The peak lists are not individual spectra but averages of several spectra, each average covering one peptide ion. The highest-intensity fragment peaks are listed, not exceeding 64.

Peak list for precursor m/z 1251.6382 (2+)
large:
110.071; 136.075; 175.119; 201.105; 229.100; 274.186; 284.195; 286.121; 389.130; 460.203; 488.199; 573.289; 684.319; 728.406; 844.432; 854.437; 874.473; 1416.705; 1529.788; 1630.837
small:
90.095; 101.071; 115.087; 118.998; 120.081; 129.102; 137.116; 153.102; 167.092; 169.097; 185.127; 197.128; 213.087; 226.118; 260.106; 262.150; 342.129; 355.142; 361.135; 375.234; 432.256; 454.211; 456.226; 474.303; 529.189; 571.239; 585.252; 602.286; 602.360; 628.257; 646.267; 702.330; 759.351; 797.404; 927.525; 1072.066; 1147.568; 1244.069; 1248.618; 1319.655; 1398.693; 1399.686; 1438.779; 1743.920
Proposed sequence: SAIPMGCVLTLPATGSESNAGAVISR, 99%
PTMs: none
Elemental formula: C105H180N30O36S2
Calculated mass: 2501.2618 Da
Share of listed intensity explained: 47%
Protein match: NADPH-dependent aldehyde reductase YqhD (yqhD, Q46856)
Residues: 129-154
Organism: Escherichia coli
Stretches of unproven order: S1-V8, G15-E17, S18-A20, G21-A22
Peak identities: {"y15": 1416.705, "int(PMGC)": 389.130, "int(PMGCV)": 488.199, "int(PMG)": 286.121, "y1": 175.119, "int(AVI)": 284.195, "y17": 1630.837, "y16": 1529.788, "y9": 874.473, "y12": 1147.568, "y15-NH3": 1399.686, "y15-H2O": 1398.693, "y18": 1743.920, "y2": 262.150, "y6": 602.360, "y13": 1248.618, "b8": 759.351, "int(GSES)": 361.135, "y3": 375.234, "int(GCV)": 260.106, "y4": 474.303, "y14": 1319.655}

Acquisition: Sample organism: Escherichia coli. The technique used to fragment the peptides was HCD.